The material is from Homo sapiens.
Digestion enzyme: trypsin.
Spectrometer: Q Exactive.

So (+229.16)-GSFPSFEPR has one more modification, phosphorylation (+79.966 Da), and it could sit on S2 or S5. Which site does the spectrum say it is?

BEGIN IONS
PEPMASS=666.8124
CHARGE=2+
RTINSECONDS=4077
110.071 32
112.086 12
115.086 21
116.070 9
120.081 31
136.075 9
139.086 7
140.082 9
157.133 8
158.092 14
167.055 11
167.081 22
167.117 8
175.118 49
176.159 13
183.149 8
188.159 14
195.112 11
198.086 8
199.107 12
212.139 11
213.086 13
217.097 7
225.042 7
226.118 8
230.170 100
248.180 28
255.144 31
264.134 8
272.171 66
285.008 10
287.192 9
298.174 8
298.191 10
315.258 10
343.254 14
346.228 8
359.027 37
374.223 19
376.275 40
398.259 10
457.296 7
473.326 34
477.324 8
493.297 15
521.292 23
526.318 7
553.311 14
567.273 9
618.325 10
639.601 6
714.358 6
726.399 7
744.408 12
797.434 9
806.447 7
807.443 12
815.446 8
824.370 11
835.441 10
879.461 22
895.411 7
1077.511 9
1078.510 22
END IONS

The residue carrying it is S5: (+229.16)-GSFPS(+79.97)FEPR. Fits S5, not S2: b2 at 374.223 and b3 at 521.292.

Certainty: very strong
Peak identities: 112.086 imm(R-NH3) | 120.081 imm(F) | 158.092 y1-NH3 | 175.118 y1 | 230.170 tag ion | 255.144 y2-NH3 | 272.171 y2 | 287.192 b1 | 346.228 a2 | 374.223 b2 | 493.297 a3 | 521.292 b3 | 714.358 y6-H3PO4